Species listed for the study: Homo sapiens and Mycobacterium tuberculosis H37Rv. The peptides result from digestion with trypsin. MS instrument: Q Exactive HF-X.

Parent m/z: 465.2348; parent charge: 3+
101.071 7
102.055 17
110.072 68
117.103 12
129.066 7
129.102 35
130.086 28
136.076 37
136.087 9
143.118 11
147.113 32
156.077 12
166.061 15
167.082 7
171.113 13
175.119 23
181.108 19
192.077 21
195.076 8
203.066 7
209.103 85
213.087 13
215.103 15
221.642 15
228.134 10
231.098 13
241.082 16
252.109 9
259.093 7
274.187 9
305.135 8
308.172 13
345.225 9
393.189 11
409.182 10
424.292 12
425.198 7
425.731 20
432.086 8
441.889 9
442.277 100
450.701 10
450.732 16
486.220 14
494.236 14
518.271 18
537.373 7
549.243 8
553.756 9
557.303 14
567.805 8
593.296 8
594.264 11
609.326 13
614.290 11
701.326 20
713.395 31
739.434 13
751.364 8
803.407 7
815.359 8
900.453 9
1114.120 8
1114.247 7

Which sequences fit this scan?
AHVDAPGHADYIK
P(correct): 0.99

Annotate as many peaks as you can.
209.103 -> b2, 110.072 -> imm. H, 136.076 -> imm. Y, 129.102 -> y1-H2O, 147.113 -> y1, 130.086 -> y1-NH3, 181.108 -> a2, 450.732 -> y8++, 494.236 -> b5, 486.220 -> b10++, 609.326 -> y5, 308.172 -> b3, 393.189 -> b8++, 900.453 -> y8, 593.296 -> y11++, 803.407 -> y7

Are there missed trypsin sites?
No missed sites.

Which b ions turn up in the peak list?
b2, b3, b5, b8 and b10.

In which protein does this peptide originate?
Elongation factor Tu (tuf, P9WNN1, Mycobacterium tuberculosis), residues 80 to 92.